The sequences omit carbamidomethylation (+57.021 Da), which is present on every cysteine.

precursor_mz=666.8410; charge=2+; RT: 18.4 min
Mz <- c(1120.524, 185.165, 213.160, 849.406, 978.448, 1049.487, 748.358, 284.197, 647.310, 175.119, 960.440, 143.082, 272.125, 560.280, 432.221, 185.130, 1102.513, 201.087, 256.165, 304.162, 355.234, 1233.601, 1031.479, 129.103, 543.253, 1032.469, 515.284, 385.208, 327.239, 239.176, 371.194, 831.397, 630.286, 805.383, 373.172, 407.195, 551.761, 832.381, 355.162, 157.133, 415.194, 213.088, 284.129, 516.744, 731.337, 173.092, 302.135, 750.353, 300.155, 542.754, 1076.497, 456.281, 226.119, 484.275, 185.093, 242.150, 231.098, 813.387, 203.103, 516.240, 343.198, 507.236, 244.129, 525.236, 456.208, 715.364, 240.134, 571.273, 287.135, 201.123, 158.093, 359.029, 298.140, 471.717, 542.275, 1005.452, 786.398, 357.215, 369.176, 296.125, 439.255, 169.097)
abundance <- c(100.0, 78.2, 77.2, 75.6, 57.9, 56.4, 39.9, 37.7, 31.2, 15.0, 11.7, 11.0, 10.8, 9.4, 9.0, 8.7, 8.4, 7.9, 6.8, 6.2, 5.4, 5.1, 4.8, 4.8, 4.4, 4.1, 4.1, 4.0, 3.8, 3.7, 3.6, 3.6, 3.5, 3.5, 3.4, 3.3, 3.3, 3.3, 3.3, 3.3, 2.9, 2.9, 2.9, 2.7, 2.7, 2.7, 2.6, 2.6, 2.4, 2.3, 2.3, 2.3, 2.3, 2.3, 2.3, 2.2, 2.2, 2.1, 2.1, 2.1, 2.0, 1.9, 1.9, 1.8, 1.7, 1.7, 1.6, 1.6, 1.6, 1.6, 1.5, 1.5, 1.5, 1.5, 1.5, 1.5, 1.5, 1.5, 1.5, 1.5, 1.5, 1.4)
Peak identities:
175.119 y1
304.162 y2
432.221 y3
560.280 y4
647.310 y5
748.358 y6
849.406 y7
978.448 y8
1049.487 y9
1120.524 y10
1233.601 y11
213.160 b2
284.197 b3
355.234 b4
484.275 b5
158.093 y1-NH3
287.135 y2-NH3
415.194 y3-NH3
543.253 y4-NH3
630.286 y5-NH3
731.337 y6-NH3
831.397 y7-H2O
832.381 y7-NH3
960.440 y8-H2O
1031.479 y9-H2O
1032.469 y9-NH3
516.240 y9-H2O++
1102.513 y10-H2O
551.761 y10-H2O++
185.165 a2
327.239 a4
456.281 a5
143.082 int. AA
157.133 int. LA-CO
173.092 int. AE-CO
185.093 int. TT-H2O
185.130 int. LA
201.087 int. AE
203.103 int. TT
213.088 int. ET-H2O
231.098 int. ET
256.165 int. LAA
272.125 int. AAE
302.135 int. AET
373.172 int. AAET
385.208 int. LAAE
Likeliest peptide: VLAAETTSQQER (99%)
Intensity explained: 90%
Bonds covered: 11 of 11

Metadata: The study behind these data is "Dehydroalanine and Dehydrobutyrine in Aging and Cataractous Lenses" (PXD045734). The biological source of the sample is Homo sapiens. The sample: material: lens fiber cells; extract: urea-insoluble fraction. Enzyme: trypsin. MS instrument: Q Exactive | fragmentation: HCD.